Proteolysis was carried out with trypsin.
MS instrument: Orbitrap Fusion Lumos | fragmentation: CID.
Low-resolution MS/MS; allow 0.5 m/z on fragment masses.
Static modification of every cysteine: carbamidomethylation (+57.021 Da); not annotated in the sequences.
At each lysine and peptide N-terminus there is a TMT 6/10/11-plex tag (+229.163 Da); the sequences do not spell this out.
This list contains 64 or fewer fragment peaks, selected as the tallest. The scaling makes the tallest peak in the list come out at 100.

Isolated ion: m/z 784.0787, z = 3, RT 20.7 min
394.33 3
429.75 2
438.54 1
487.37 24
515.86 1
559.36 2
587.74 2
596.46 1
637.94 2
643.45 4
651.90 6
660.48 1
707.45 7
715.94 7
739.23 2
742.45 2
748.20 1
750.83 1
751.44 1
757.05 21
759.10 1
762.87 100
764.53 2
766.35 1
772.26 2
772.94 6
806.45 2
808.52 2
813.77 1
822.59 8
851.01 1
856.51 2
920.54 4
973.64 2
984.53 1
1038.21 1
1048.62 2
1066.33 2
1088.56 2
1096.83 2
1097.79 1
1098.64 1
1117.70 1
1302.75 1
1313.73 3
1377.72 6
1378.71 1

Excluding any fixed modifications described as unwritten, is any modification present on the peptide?
Yes; oxidation on M14.

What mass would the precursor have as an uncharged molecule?
Result 2349.214 Da; calc: (m/z − 1.00728) × 3.

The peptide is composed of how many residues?
The peptide is 18 residues long.

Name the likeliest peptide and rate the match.
KAEADGSGQQNVGM(ox)NLTR
Estimated confidence: high

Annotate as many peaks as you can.
b(5)++ = 487.37 | b(12)++ = 822.59 | b(10)++ = 715.94 | y(6) = 707.45 | b(11)++ = 772.94 | y(13) = 1377.72 | y(8) = 920.54 | b(3)++ = 394.33 | b(5) = 973.64 | y(9) = 1048.62 | b(17)++ = 1088.56 | y(13) iso1 = 1378.71

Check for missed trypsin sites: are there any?
Cleavage was missed after K1, for a total of 1.

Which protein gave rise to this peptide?
Polyhomeotic-like protein 1 (PHC1, P78364), residues 338 to 355.

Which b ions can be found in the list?
b3, b5, b10, b11, b12 and b17.